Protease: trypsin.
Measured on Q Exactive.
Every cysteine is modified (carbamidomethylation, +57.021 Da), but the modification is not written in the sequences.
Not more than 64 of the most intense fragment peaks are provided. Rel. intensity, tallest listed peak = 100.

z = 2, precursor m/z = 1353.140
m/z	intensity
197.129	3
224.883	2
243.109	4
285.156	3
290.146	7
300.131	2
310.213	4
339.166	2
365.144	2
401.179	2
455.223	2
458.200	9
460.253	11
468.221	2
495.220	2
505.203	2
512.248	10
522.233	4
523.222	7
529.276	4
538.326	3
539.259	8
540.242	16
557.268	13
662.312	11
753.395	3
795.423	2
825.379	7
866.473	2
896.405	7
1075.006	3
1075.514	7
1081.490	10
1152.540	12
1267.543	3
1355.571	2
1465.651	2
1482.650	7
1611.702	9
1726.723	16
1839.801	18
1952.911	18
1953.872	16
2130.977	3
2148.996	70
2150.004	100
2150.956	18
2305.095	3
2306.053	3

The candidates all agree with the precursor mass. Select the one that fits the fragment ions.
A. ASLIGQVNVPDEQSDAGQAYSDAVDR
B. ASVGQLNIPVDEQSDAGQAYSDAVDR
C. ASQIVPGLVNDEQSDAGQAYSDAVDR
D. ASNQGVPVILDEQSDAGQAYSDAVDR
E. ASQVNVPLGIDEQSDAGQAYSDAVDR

D, sequence ASNQGVPVILDEQSDAGQAYSDAVDR. Ion types: b and y; matched: 12 for A, 13 for B, 13 for C, 22 for D and 14 for E.

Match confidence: high
Peak assignments: int VP at 197.129 | int NQ at 243.109 | int QGV at 285.156 | y2 at 290.146 | int NQG at 300.131 | int PVI at 310.213 | b4 at 401.179 | b5 at 458.200 | y4 at 460.253 | a6 at 529.276 | int PVILD at 538.326 | b6-H2O at 539.259 | b6-NH3 at 540.242 | b6 at 557.268 | y6 at 662.312 | b8 at 753.395 | y7 at 825.379 | b9 at 866.473 | y8 at 896.405 | y20 2+ at 1075.006 | y20 2+ isotope at 1075.514 | y10 at 1081.490 | y11 at 1152.540 | y12 at 1267.543 | y14 at 1482.650 | y15 at 1611.702 | y16 at 1726.723 | y17 at 1839.801 | y18 at 1952.911 | b21 at 2130.977 | y20 at 2148.996 | y20 isotope at 2150.004 | y22 at 2305.095